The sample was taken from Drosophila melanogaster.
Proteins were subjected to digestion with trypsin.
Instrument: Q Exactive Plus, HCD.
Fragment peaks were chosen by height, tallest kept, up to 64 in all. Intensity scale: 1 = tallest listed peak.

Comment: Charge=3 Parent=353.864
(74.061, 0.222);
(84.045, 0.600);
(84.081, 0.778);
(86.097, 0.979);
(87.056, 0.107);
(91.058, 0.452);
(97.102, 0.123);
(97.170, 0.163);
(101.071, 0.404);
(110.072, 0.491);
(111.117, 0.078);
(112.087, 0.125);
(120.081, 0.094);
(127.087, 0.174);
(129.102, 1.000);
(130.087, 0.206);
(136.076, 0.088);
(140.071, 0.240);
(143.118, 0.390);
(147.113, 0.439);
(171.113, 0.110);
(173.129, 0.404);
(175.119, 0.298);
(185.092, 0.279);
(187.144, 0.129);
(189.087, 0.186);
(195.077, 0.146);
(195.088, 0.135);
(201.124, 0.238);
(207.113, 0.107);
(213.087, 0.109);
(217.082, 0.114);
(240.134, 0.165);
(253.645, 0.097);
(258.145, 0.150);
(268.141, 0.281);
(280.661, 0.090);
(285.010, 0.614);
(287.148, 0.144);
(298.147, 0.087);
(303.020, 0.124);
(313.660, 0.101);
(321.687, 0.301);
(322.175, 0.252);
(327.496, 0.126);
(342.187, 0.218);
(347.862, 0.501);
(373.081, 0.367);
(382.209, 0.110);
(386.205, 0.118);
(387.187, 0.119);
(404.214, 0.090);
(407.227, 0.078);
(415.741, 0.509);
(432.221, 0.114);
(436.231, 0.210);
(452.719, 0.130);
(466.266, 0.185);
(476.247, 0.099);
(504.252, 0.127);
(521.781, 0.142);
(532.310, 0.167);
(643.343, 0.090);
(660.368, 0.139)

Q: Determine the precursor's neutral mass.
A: M = (m/z − 1.00728) × 3 = 1058.570 Da.

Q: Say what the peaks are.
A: {"y1": 147.113, "y1++": 74.061, "y3": 404.214, "y4": 532.310, "y5": 660.368, "y7++": 415.741, "y8++": 466.266, "y1-H2O": 129.102, "y1-NH3": 130.087, "y2-H2O": 258.145, "y3-H2O": 386.205, "y3-NH3": 387.187, "y5-NH3": 643.343, "y5-NH3++": 322.175, "y7-NH3++": 407.227, "b2-NH3": 213.087, "b4-H2O": 382.209, "a1": 101.071, "precursor-H2O+++": 347.862, "imm(E-H2O)": 84.045, "imm(K-NH3)": 84.081, "imm(L/I)": 86.097}

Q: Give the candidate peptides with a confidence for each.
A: QTGIQKQEK
Confidence: almost certain, 99%

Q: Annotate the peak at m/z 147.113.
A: The signal at m/z 147.113 is annotated y1: the last residue (K), charge 1+.